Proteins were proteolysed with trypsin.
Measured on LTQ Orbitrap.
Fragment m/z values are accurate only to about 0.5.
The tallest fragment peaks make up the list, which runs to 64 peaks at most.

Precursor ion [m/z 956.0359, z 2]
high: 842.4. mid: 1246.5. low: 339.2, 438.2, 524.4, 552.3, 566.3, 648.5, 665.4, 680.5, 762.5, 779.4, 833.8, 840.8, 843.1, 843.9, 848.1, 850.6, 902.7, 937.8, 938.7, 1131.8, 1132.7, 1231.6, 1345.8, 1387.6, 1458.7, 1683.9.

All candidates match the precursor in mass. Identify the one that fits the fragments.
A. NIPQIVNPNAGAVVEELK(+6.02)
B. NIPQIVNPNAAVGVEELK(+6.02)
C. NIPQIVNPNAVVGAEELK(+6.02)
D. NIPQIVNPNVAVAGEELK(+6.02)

B
Matches (b and y ions) = 12 for A, 14 for B, 12 for C and 11 for D.

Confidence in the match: 99%
Assigned peaks: 842.4 is y16++ | 1246.5 is y12+ | 1132.7 is y11+ or b11+ | 1345.8 is y13+ | 665.4 is b6+ | 680.5 is y6+ | 1683.9 is y16+ | 1458.7 is y14+ | 850.6 is y8+ | 1231.6 is b12+ | 524.4 is y4+ | 566.3 is b5+